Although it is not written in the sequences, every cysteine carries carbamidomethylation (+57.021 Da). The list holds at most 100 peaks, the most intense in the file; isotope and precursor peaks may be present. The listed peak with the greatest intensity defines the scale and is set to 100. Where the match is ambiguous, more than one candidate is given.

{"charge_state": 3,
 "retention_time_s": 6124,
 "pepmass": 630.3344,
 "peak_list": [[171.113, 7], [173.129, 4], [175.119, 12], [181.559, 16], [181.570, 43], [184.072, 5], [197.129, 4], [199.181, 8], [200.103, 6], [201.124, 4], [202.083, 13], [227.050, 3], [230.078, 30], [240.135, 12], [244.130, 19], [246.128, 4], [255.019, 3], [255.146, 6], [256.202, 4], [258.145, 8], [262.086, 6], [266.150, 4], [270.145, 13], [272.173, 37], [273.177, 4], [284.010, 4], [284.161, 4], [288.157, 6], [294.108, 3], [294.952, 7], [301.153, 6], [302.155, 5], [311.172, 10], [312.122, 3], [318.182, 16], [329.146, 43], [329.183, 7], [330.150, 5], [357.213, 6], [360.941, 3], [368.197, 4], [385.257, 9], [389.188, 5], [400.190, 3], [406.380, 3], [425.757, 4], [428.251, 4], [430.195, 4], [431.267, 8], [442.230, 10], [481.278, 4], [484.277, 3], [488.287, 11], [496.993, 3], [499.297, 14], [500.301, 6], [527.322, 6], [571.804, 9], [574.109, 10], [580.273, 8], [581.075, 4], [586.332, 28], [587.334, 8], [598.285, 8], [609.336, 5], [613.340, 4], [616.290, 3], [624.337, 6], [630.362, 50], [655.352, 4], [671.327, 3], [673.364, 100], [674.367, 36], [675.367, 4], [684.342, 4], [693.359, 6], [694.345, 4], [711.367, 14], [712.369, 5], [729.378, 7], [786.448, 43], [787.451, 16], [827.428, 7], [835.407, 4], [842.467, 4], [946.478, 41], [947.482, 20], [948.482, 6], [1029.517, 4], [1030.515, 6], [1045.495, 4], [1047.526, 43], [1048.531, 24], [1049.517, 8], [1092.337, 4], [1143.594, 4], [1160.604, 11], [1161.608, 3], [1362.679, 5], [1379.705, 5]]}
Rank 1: NDVLSSLLTCLSSNIPR (prob. 0.99)
Modified residues: only the fixed ones
Calculated mass: 1887.9724 Da
Error: +4.7 ppm
Cleavages seen: 14 of 16
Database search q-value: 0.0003
Protein: Protein MSN5 (MSN5, P52918)
Protein's organism: Saccharomyces cerevisiae
Observed mass: 1887.981 Da
Peak assignments: 173.129 is internal-LS-CO, 175.119 is y1, 201.124 is internal-LS, 202.083 is a2, 230.078 is b2, 255.146 is y2-NH3, 262.086 is internal-TC, 270.145 is internal-LSS-H2O, 272.173 is y2, 273.177 is y2 13C, 288.157 is internal-LSS, 301.153 is a3, 312.122 is b3-NH3, 329.146 is b3, 330.150 is b3 13C, 385.257 is y3, 442.230 is b4, 499.297 is y4, 500.301 is y4 13C, 571.804 is y10-H2O++, 586.332 is y5, 587.334 is y5 13C, 598.285 is b6-H2O, 616.290 is b6, 655.352 is y6-H2O, 673.364 is y6, 674.367 is y6 13C, 675.367 is y6 13C2, 711.367 is b7-H2O, 712.369 is b7-H2O 13C, 729.378 is b7, 786.448 is y7, 787.451 is y7 13C, 842.467 is b8, 946.478 is y8, 947.482 is y8 13C, 948.482 is y8 13C2, 1029.517 is y9-H2O, 1047.526 is y9, 1048.531 is y9 13C, 1143.594 is y10-NH3, 1160.604 is y10, 1161.608 is y10 13C

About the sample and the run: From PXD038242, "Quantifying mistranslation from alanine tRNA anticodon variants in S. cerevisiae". Organism(s): Saccharomyces cerevisiae. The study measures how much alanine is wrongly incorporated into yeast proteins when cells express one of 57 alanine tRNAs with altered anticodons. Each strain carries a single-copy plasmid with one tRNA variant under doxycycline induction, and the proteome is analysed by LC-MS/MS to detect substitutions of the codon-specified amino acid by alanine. Sample conditions: material: cells; medium: medium lacking leucine and uracil. The digesting enzyme was trypsin. Fragmentation was carried out by HCD, with Orbitrap Eclipse as the instrument.